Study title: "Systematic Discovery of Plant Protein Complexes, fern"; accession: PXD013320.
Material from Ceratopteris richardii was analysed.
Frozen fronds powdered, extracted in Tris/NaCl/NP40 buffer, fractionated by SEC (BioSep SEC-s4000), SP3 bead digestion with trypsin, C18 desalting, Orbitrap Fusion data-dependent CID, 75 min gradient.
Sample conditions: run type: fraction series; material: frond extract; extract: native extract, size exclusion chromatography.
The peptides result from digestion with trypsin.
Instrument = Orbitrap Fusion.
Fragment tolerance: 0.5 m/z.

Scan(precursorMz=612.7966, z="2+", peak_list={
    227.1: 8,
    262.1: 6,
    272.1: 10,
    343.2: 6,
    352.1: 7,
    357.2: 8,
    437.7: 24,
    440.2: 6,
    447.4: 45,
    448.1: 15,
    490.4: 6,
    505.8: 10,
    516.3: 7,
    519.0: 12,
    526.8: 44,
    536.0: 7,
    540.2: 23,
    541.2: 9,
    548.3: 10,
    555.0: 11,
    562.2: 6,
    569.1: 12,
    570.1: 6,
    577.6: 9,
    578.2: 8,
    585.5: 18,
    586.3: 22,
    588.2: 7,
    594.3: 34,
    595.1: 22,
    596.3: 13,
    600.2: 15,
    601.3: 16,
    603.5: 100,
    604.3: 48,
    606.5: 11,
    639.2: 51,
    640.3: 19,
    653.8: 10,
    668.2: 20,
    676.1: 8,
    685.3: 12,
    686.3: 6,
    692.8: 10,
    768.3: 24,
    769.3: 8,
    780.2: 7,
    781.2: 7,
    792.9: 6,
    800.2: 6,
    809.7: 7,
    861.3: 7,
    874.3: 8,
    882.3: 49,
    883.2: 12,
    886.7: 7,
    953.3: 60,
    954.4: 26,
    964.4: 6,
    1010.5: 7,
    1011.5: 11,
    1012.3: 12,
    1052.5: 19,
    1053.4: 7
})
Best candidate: TAVANEVDYSR
Match confidence: firm, 99%
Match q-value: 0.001
From protein: Serine hydroxymethyltransferase (KP509_28G027700, A0A8T2RCT2)
Location: 31-41
Measured neutral mass: 1223.579 Da
Termini: one end was not made by the enzyme
Order not shown by the fragments: S10-R11
Identified fragments:
y2 262.1
y4 540.2
y5 639.2
y6 768.3
y7 882.3
y8 953.3
y9 1052.5
y9++ 526.8
y10++ 562.2
b3 272.1
b4 343.2
b6 586.3
b7 685.3
b8 800.2
b5-NH3 440.2
b6-NH3 569.1
b7-NH3 668.2
prec-H2O++ 603.5
y4 13C 541.2
b6-NH3 13C 570.1
y5 13C 640.3
b7 13C 686.3
y6 13C 769.3
y7 13C 883.2
y8 13C 954.4
y9 13C 1053.4